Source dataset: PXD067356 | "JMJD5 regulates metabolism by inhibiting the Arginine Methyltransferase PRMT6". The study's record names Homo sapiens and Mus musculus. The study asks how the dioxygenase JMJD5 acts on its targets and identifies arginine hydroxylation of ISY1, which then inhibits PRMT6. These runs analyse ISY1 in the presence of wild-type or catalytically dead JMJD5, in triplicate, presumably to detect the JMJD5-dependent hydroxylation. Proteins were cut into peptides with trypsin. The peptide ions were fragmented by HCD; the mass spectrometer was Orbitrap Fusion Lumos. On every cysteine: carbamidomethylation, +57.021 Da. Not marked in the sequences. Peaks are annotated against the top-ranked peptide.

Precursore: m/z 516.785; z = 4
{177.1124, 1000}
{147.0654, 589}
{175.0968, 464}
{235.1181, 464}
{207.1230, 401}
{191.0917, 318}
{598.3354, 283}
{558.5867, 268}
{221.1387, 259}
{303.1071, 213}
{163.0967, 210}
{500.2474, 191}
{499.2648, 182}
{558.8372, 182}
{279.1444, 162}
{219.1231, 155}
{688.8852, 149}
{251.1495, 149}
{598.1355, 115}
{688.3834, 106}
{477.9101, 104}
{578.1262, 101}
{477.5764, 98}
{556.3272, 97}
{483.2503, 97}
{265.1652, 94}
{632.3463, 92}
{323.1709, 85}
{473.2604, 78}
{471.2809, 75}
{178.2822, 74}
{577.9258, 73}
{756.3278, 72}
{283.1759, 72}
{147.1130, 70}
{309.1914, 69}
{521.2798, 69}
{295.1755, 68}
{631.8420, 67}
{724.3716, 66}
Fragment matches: y1 = 147.11, b12(3+) = 477.91, b9-H2O(2+) = 521.28, y10(2+) = 631.84, y10(2+)+i = 632.35, y11(2+) = 688.38, y11(2+)+i = 688.89
Leading candidate: KTQMSILEQRESLPIYK, probability 90%
Chemical formula: C91H154N24O28S; Monoisotopic mass: 2063.1085 Da; Cleavages seen: 4 of 16; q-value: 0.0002